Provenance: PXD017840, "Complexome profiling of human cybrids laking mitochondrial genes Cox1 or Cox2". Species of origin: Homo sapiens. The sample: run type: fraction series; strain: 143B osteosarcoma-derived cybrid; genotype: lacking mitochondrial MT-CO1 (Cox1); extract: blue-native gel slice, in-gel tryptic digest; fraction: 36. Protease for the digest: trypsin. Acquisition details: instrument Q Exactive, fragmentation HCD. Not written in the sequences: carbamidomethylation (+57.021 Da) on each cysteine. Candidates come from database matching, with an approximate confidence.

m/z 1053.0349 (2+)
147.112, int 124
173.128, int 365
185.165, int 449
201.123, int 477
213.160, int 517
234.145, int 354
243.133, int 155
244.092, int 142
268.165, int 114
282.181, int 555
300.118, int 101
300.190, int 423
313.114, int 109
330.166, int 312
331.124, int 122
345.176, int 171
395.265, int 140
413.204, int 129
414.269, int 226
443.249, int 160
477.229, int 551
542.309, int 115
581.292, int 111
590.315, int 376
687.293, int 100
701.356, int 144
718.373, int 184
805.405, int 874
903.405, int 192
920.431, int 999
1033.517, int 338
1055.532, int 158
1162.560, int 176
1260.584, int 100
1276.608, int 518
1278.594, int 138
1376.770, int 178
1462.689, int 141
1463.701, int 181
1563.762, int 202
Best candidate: VLSLETSVNELN[Deamidated]SQLNESK
Reliability: 0.99
Mods: deamidation on N12; Calculated mass: 2104.0536 Da; Neutral mass: 2104.055 Da
Assigned peaks: {"147.112": "y1", "173.128": "internal-LS-CO", "185.165": "a2", "201.123": "internal-LS", "213.160": "b2", "234.145": "y2", "243.133": "internal-LE", "244.092": "internal-NE", "282.181": "b3-H2O", "300.190": "b3", "313.114": "internal-N[Deamidated]SQ-H2O", "330.166": "internal-SLE", "331.124": "internal-N[Deamidated]SQ", "345.176": "y3-H2O", "395.265": "b4-H2O", "443.249": "internal-LSLE", "477.229": "y4", "590.315": "y5", "718.373": "y6", "805.405": "y7", "903.405": "y8-NH3", "920.431": "y8", "1033.517": "y9", "1055.532": "b10-NH3", "1162.560": "y10", "1276.608": "y11", "1462.689": "y13", "1463.701": "y13 isotope", "1563.762": "y14"}